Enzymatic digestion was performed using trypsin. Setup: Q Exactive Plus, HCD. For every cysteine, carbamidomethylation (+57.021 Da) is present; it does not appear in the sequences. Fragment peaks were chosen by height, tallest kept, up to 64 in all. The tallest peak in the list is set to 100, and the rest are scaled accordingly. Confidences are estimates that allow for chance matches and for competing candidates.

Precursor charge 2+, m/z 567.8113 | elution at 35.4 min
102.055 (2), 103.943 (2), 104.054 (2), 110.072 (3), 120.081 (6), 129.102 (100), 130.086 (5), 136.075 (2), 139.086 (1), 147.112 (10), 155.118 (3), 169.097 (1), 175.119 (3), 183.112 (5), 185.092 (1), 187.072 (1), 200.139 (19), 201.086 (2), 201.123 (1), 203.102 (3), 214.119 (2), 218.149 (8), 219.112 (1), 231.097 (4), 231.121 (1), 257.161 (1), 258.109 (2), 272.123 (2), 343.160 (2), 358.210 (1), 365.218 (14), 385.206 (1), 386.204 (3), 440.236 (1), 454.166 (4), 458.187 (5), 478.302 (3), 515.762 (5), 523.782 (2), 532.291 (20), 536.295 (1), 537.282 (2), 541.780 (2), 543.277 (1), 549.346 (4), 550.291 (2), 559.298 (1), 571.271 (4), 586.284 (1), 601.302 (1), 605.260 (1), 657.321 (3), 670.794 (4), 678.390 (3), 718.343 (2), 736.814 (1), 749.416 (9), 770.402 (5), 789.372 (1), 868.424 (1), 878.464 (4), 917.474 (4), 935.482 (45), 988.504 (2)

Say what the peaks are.
147.112: y1 +K
218.149: y2 +A
365.218: y3 +F
478.302: y4 +I
749.416: y7 +AEA
878.464: y8 +E
935.482: y9 +G
532.291: y10++ +K
200.139: b2 +AK
257.161: b3 +G
386.204: b4 +E
586.284: b6 +AE
657.321: b7 +A
770.402: b8 +I
917.474: b9 +F
988.504: b10 +A
129.102: y1-H2O
130.086: y1-NH3
201.123: y2-NH3
523.782: y10-NH3++
183.112: b2-NH3
358.210: a4
559.298: precursor-NH3++
187.072: internal GE
201.086: internal EA
219.112: internal FA
258.109: internal GEA
272.123: internal AEA
385.206: internal AEAI
102.055: imm E
120.081: imm F

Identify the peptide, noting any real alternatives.
1. AKGEAEAIFAK | confident, 99%

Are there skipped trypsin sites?
1 in total, after K2.

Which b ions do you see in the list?
b2, b3, b4, b6, b7, b8, b9 and b10.

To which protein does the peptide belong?
Band 7 domain-containing protein (AXG93_4485s1080, A0A176WH56), residues 362 to 372; number of other genes with the same peptide: 1.

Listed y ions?
y1, y2, y3, y4, y7, y8, y9 and y10.